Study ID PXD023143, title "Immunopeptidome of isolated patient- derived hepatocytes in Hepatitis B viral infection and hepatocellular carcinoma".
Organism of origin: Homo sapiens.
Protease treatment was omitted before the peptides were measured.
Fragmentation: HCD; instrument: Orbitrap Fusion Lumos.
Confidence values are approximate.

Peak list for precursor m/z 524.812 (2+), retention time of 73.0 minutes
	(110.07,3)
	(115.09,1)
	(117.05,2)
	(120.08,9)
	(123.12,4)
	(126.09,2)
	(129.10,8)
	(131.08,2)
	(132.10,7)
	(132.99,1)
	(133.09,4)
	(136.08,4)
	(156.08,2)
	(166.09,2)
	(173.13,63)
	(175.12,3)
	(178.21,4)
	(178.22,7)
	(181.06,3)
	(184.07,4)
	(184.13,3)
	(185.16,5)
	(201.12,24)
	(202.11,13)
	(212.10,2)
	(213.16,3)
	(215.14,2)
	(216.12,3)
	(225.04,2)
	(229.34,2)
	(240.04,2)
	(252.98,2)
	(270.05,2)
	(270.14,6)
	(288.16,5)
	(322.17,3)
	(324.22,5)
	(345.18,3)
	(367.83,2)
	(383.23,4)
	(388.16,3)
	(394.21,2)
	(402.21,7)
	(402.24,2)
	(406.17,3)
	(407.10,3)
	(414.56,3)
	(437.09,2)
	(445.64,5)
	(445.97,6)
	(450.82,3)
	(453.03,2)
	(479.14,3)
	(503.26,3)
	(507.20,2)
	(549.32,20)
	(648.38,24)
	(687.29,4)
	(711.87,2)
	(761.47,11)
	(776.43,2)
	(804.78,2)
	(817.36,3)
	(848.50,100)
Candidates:
  TVSLVFNLR - 0.99
Theoretical neutral mass: 1047.6077 Da
Intensity explained: 62%
Backbone bonds with an ion: 5 of 8
Organism: Homo sapiens
Ion assignments:
175.12,y1
549.32,y4
648.38,y5
761.47,y6
848.50,y7
201.12,b2
288.16,b3
270.14,b3-H2O
383.23,b4-H2O
173.13,a2
185.16,LV-CO internal
213.16,LV internal
120.08,F immonium